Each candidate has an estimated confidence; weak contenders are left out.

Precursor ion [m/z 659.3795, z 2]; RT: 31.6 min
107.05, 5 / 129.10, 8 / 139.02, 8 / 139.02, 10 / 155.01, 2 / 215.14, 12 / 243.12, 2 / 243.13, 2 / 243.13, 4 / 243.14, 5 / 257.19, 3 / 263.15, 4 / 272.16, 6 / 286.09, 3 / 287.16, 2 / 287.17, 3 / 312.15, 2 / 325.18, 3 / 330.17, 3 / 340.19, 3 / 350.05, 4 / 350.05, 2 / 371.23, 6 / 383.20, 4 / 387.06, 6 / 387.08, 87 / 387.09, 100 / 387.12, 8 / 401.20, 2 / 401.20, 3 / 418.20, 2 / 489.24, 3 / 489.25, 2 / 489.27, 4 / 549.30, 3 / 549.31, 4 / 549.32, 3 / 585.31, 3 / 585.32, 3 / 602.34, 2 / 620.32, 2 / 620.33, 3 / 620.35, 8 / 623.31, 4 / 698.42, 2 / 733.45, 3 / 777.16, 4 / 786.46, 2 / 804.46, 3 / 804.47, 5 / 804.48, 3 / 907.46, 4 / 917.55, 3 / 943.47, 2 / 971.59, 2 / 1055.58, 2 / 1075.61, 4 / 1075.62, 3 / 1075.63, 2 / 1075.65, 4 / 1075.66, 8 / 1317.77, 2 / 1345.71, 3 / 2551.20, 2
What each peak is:
a2: 215.14
b2: 243.13
y2: 263.15
b3-H2O: 312.15
b3: 330.17
b4-H2O: 383.20
b4: 401.20
y5: 549.31
b12-NH3^2: 585.31
b6: 585.32
y6-H2O: 602.34
y6: 620.35
b7: 698.42
y7: 733.45
y8-H2O: 786.46
y8: 804.46
y9: 917.55
y10-NH3: 971.59
b11: 1055.58
y11: 1075.62
precursor: 1317.77
Sequence: LESAIAIATGKML, probability 0.99
Share of listed intensity explained: 18%
Organism: Homo sapiens
Neutral mass: 1316.744 Da
Order not shown by the fragments: L1-E2, T9-K11, M12-L13

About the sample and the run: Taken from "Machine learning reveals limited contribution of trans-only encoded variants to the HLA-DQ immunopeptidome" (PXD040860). Organism of origin: Homo sapiens. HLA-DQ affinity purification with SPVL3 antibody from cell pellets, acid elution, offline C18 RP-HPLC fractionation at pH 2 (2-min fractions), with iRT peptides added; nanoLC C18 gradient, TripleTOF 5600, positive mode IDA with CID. Recorded for this sample: run type: fraction series; strain: IHW09075; material: HLA-homozygous B lymphoblastoid cells; medium: RPMI with 15% fetal bovine serum and sodium pyruvate; extract: HLA-DQ-bound peptides (SPVL3 antibody affinity eluate); fraction: RP-HPLC fraction 24. The spectra come from peptides that were not subjected to protease digestion. Spectra from TripleTOF 5600.